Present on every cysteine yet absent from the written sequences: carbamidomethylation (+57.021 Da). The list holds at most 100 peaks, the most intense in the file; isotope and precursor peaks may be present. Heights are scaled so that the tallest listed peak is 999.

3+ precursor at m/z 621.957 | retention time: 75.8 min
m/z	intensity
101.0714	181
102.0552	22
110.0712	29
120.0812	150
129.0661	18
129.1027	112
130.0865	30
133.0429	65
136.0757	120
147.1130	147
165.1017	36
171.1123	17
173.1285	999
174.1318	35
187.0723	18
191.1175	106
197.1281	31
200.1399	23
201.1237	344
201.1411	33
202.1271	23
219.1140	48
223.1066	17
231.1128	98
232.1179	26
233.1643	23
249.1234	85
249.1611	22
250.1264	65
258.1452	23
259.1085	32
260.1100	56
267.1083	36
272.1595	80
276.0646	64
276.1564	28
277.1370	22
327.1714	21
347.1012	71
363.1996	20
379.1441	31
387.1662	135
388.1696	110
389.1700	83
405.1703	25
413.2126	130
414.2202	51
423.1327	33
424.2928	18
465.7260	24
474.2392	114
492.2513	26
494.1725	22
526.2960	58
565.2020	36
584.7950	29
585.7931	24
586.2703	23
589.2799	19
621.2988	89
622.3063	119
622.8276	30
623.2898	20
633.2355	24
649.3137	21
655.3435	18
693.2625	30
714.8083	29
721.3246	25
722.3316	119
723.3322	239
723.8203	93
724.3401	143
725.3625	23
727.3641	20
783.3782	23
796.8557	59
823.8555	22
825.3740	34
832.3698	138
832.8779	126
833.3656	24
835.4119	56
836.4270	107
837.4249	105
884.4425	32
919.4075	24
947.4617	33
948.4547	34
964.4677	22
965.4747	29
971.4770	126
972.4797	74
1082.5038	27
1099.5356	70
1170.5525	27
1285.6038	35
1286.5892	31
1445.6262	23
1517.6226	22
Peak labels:
- y1 +K, 147.1130
- y2 +E, 276.1564
- y3 +H, 413.2126
- y4 +I, 526.2960
- y5 +E, 655.3435
- y7 +TQ, 884.4425
- y8 +S, 971.4770
- y9 +Q, 1099.5356
- y10 +A, 1170.5525
- y11 +D, 1285.6038
- y12 +C, 1445.6262
- y12++, 723.3322
- y13++ +F, 796.8557
- y14++ +A, 832.3698
- b2 +TV, 201.1237
- b3 +A, 272.1595
- y1-H2O, 129.1027
- y1-NH3, 130.0865
- y2-H2O, 258.1452
- y9-NH3, 1082.5038
- y12-NH3++, 714.8083
- y14-NH3++, 823.8555
- a2, 173.1285
- internal VA, 171.1123
- internal DA, 187.0723
- internal AF-CO, 191.1175
- internal AF, 219.1140
- internal HE, 267.1083
- internal CD, 276.0646
- internal CDA, 347.1012
- internal AFC, 379.1441
- internal FCD, 423.1327
- internal AFCD, 494.1725
- Imm-Q, 101.0714
- Imm-E, 102.0552
- Imm-H, 110.0712
- Imm-F, 120.0812
- Imm-C(cam), 133.0429
- a2 iso1, 174.1318
- b2 iso1, 202.1271
- y3 iso1, 414.2202
- y14++ iso1, 832.8779
- y8 iso1, 972.4797
Assignment: TVAFCDAQSTQEIHEK
Certainty: 0.99
Molecular formula: C78H122N22O29S
Backbone bonds with an ion: 13 of 15
Measured neutral mass: 1862.849 Da
Order taken from the database: T1-V2, T10-Q11

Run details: The sample is from Homo sapiens. The sample: material: colorectal tissue, microdissected cells (FFPE); clinical group: cancer. The fragments were produced by HCD.